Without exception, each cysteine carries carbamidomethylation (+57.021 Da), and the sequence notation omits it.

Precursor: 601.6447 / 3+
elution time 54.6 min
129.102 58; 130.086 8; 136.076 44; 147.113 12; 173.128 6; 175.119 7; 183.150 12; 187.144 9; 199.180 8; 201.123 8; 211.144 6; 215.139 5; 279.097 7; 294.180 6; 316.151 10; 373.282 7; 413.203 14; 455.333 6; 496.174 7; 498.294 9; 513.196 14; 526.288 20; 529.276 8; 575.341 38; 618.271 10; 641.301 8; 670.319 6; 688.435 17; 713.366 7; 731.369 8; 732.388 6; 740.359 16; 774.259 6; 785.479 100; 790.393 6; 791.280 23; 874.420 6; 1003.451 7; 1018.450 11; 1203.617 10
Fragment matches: 129.102 (y1-H2O) | 130.086 (y1-NH3) | 136.076 (imm. Y) | 147.113 (y1) | 173.128 (IS-CO internal) | 187.144 (y3++) | 201.123 (IS internal) | 211.144 (b2-NH3) | 279.097 (YD internal) | 316.151 (ISD internal) | 373.282 (y3) | 413.203 (DPIS internal) | 513.196 (PDNGE internal) | 526.288 (PISDL internal) | 575.341 (y5) | 740.359 (b7) | 785.479 (y7) | 1018.450 (b9)
Interpretation: VKPDNGEYDPISDLIK
Match confidence: 90%
PTMs: none | Precursor mass error: +1.4 ppm | Intensity explained: 67% | Source protein: Glutathione-disulfide reductase (CAALFM_C501560CA, Q59NQ2) | Residues: 102-117 | Organism: Candida albicans

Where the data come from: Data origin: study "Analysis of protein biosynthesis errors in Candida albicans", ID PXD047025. The material is from Candida albicans. Conditions of this sample: strain: T0; genotype: wild type; material: cells; medium: YPD; time: exponential phase (OD 1.0-1.5). Cleavage enzyme: trypsin. Spectra from Q Exactive.